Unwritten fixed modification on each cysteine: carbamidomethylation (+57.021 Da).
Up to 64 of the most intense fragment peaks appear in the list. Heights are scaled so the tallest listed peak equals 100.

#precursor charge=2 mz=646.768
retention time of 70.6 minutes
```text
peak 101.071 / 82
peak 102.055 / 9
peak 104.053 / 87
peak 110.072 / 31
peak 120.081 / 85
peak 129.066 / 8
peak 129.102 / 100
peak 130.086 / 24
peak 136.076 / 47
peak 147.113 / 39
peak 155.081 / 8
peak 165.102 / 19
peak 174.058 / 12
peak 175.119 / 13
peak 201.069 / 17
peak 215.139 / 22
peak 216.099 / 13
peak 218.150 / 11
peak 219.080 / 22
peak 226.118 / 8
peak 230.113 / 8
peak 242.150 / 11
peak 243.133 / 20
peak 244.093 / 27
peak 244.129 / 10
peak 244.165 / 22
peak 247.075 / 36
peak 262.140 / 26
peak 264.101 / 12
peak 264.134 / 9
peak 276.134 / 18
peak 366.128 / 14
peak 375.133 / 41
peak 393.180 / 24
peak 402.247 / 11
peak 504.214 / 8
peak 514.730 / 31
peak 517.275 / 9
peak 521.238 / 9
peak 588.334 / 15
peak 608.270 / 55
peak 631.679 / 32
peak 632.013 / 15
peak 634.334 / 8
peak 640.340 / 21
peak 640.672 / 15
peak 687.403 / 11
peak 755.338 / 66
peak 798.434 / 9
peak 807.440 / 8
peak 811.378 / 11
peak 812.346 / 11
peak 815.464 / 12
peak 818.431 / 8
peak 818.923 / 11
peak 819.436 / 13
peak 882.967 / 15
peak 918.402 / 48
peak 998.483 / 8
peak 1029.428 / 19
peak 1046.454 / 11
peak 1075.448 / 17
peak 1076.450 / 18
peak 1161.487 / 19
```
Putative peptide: MDQYFSQMDK
Chance of being right: 99%
Other candidates: none found
Modifications: none | Chemical formula: C55H81N13O19S2 | Theoretical neutral mass: 1291.5213 Da | Cleavages seen: 9 of 9 | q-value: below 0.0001 | Protein: Eukaryotic translation initiation factor 4 gamma 2 (NEMVEDRAFT_v1g130495, A7ST03) | Residues: 195-204 | Taxon: Nematostella vectensis | Observed mass: 1291.521 Da
Fragment assignments:
101.071  immonium Q
104.053  immonium M
120.081  immonium F
129.102  y1-H2O
130.086  y1-NH3
136.076  immonium Y
147.113  y1
216.099  internal-SQ
219.080  a2
244.093  internal-DQ
244.129  y2-H2O
247.075  b2
262.140  y2
375.133  b3
393.180  y3
504.214  y4-NH3
514.730  y8-H2O++
521.238  y4
608.270  y5
755.338  y6
918.402  y7
1029.428  y8-NH3
1046.454  y8
1161.487  y9

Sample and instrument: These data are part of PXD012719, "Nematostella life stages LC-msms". Sampled organism(s): Nematostella vectensis. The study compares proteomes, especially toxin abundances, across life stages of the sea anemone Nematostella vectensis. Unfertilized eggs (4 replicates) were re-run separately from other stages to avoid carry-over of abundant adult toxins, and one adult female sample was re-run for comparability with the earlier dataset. Digestion enzyme: trypsin. Fragmentation: HCD; instrument: Q Exactive.